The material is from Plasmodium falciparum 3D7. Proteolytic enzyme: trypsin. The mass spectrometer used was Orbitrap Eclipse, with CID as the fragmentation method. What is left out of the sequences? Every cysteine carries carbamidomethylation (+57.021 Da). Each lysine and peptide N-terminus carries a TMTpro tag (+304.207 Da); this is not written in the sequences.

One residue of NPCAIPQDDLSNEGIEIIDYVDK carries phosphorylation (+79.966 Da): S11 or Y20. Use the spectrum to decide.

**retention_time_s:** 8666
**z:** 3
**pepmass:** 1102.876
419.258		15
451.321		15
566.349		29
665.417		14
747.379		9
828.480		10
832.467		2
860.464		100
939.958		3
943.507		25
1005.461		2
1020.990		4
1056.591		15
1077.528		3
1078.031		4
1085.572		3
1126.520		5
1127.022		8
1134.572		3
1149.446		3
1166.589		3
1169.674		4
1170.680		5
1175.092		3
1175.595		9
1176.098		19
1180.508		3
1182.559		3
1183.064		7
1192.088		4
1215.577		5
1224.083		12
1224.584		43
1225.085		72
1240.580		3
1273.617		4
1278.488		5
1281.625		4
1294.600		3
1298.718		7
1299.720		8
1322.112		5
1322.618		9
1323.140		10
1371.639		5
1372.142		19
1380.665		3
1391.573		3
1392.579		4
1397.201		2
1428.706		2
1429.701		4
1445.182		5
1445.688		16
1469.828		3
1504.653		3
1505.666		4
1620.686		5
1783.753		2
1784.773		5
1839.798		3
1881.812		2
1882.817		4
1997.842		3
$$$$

ion(s): y4 at 828.480, y5 at 943.507 and y6 at 1056.591 | fits: S11 | does not fit: Y20. The modification lies on S11, hence NPCAIPQDDLS[Phospho]NEGIEIIDYVDK.

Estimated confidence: 0.99
Assigned peaks: 419.258 [b1], 451.321 [y1], 566.349 [y2], 665.417 [y3], 747.379 [b4], 828.480 [y4], 832.467 [a5], 860.464 [b5], 939.958 [y13++], 943.507 [y5], 1056.591 [y6], 1085.572 [b7], 1169.674 [y7], 1170.680 [y7 13C], 1175.092 [y18-H3PO4++], 1215.577 [y18-NH3++], 1224.083 [y18++], 1298.718 [y8], 1299.720 [y8 13C], 1428.706 [b10]